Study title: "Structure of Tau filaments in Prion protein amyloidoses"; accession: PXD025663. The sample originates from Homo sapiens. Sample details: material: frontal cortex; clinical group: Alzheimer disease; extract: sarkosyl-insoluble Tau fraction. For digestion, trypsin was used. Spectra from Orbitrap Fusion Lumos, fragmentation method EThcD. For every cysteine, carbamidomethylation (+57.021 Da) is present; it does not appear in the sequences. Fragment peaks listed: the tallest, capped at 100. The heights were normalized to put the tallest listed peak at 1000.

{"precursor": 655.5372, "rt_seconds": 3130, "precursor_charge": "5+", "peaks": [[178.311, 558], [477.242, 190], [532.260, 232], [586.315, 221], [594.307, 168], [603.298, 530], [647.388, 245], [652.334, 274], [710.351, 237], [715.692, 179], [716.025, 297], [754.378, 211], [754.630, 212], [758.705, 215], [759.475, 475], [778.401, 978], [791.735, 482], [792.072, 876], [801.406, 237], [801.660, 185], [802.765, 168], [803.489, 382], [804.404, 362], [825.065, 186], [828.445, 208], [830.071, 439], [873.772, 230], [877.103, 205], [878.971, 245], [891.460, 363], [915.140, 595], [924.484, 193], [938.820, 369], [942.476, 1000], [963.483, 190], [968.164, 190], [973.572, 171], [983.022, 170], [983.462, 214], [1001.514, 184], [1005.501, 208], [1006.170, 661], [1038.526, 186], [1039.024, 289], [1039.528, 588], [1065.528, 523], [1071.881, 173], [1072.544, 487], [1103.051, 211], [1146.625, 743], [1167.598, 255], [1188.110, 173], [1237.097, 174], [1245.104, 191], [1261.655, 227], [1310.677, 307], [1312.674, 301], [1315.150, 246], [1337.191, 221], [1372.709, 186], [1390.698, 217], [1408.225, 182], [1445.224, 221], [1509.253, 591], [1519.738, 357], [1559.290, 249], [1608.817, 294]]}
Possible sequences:
* LQQLFRDVEDEETWIREKEPIAASTNR [0.99]
Modified residues: none
Chemical formula: C142H225N41O48
Monoisotopic mass: 3272.6426 Da
Precursor mass error: +2.2 ppm
Share of listed intensity explained: 53%
Backbone bonds with an ion: 18 of 26
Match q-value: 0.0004
Protein match: Spectrin alpha chain, non-erythrocytic 1 (SPTAN1, Q13813)
Location: 786-812
Neutral mass: 3272.650 Da
Identified fragments: 477.242 y4, 532.260 z5, 603.298 z6, 647.388 c5, 710.351 z18 3+, 715.692 y18 3+, 716.025 y18 3+ isotope, 758.705 y19 3+, 778.401 c18 3+, 791.735 y20 3+, 792.072 y20 3+ isotope, 803.489 c6, 830.071 y21 3+, 891.460 c21 3+, 915.140 c22 3+, 938.820 c23 3+, 942.476 z9, 963.483 z24 3+, 1001.514 c25 3+, 1006.170 z25 3+, 1038.526 c16 2+, 1039.024 c16 2+ isotope, 1039.528 c26 3+, 1103.051 c17 2+, 1146.625 c9, 1261.655 c10, 1390.698 c11, 1519.738 c12